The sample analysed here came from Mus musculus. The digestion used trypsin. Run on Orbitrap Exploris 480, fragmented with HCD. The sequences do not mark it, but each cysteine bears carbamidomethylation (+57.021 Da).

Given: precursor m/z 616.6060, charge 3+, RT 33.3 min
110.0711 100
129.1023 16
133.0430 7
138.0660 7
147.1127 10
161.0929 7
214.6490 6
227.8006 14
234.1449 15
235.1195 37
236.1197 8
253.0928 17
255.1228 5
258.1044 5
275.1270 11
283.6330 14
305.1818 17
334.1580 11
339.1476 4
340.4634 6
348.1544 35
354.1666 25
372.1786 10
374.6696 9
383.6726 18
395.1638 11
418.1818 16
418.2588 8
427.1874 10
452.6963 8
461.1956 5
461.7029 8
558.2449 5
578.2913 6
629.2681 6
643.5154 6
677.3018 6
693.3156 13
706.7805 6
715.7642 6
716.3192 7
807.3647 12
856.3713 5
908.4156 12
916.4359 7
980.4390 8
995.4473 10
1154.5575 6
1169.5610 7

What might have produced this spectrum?
HPHHGEASSTNDCLASK [99%]

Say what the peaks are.
  110.0711 imm(H)
  129.1023 y1-H2O
  133.0430 imm(C(cam))
  147.1127 y1
  234.1449 y2
  235.1195 b2
  255.1228 b4++
  275.1270 int(HH)
  283.6330 b5++
  305.1818 y3
  339.1476 b6-H2O++
  348.1544 b6++
  354.1666 b3-H2O
  372.1786 b3
  374.6696 b7-H2O++
  383.6726 b7++
  418.1818 b8-H2O++
  427.1874 b8++
  461.7029 b9-H2O++
  558.2449 int(PHHGE)
  578.2913 y5
  706.7805 b13-H2O++
  807.3647 y7
  908.4156 y8
  995.4473 y9

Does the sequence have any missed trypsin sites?
Missed cleavages: none.

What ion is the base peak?
Peak at m/z 110.0711, assigned imm(H): the immonium ion of histidine.

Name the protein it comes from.
Putative Polycomb group protein ASXL2 (Asxl2, Q8BZ32), residues 1148 to 1164.